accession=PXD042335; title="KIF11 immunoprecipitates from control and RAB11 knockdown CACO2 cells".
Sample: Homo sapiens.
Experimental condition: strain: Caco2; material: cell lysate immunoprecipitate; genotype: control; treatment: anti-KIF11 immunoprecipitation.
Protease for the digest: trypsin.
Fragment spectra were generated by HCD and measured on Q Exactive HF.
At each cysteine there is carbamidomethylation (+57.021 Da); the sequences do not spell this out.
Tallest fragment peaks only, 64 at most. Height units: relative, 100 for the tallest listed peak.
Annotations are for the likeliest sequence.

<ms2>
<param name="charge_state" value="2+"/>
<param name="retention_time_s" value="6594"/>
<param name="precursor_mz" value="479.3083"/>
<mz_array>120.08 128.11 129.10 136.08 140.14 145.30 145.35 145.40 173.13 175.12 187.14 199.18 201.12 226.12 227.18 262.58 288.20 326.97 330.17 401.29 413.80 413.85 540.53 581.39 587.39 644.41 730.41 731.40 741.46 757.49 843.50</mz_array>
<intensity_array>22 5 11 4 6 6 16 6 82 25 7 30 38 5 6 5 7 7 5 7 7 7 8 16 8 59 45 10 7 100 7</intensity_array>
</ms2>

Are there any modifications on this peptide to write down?
No, none to report.

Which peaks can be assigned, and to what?
175.12,y1+
288.20,y2+
401.29,y3+
587.39,y5+
644.41,y6+
757.49,y7+
201.12,b2+
173.13,a2+
199.18,int LL-CO
227.18,int LL

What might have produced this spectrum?
* TVIGSVLLR (very strong, 99%)

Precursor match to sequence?
Computed m/z 479.3082, giving +0.2 ppm error.

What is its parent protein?
AP-3 complex subunit beta-1 (AP3B1, O00203), residues 1077 to 1085.